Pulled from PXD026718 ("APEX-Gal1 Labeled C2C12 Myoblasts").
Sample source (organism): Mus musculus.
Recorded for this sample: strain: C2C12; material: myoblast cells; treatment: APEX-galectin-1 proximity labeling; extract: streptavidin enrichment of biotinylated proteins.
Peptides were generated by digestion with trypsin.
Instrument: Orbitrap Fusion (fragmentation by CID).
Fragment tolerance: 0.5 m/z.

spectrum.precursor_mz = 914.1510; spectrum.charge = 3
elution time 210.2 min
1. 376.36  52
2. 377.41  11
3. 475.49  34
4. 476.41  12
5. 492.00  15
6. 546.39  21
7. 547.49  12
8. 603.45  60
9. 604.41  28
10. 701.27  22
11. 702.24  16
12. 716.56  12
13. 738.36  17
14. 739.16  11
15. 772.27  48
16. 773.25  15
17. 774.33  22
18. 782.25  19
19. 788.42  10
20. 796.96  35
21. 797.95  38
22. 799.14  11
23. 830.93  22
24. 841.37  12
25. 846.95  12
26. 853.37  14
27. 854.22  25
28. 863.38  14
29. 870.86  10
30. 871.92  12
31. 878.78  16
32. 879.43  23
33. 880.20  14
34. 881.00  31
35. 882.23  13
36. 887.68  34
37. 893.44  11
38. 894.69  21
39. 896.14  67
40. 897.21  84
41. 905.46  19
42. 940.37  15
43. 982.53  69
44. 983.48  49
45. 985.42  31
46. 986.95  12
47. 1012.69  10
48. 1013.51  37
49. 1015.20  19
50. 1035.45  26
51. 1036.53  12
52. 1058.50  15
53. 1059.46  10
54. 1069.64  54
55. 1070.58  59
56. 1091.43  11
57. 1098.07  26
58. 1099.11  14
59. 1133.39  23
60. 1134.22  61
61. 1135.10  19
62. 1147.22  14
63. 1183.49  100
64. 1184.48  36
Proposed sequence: [TMT6plex]-NM[Oxidation]NVEEMLASEVLGDFLGAVK[TMT6plex] (55%); alternatively [TMT6plex]-NMNVEEM[Oxidation]LASEVLGDFLGAVK[TMT6plex] (35%)
Source protein: Epsilon-sarcoglycan (Sgce, O70258)
Protein positions: 168-188
Identified fragments (best match): 376.36: y1, 377.41: y1 isotope, 475.49: y2, 476.41: y2 isotope, 546.39: y3, 603.45: y4, 604.41: y4 isotope, 716.56: y5, 796.96: b12^2, 853.37: b13^2, 1069.64: b17^2, 1098.07: b18^2, 1183.49: b20^2